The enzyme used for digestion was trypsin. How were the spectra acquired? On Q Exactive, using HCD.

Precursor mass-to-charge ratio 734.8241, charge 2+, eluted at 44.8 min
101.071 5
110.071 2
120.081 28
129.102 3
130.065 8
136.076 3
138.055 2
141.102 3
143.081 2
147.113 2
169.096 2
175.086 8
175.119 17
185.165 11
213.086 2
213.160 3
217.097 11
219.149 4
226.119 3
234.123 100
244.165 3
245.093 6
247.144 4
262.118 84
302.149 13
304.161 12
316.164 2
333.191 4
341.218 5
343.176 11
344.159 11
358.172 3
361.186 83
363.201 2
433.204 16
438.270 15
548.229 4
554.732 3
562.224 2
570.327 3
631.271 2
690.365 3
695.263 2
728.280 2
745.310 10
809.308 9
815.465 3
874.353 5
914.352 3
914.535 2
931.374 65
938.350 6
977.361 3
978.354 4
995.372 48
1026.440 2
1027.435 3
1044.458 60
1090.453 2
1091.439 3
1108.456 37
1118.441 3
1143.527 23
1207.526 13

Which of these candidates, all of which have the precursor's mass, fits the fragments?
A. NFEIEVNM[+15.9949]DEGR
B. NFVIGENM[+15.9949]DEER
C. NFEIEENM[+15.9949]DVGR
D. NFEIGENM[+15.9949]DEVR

Selected: B, NFVIGENM[+15.9949]DEER. A count of matched b and y ions gives 5 for A, 13 for B, 3 for C and 3 for D.

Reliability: very high
Fragment annotation: 175.119 y1, 304.161 y2, 433.204 y3, 548.229 y4, 695.263 y5, 809.308 y6, 938.350 y7, 995.372 y8, 1108.456 y9, 554.732 y9(2+), 1207.526 y10, 262.118 b2, 361.186 b3, 631.271 y5-CH4SO, 745.310 y6-CH4SO, 874.353 y7-CH4SO, 931.374 y8-CH4SO, 977.361 y8-H2O, 978.354 y8-NH3, 1044.458 y9-CH4SO, 1090.453 y9-H2O, 1091.439 y9-NH3, 1143.527 y10-CH4SO, 245.093 b2-NH3, 343.176 b3-H2O, 344.159 b3-NH3, 234.123 a2, 333.191 a3, 185.165 int. VI-CO, 213.160 int. VI, 219.149 int. FV-CO, 247.144 int. FV, 120.081 Imm-F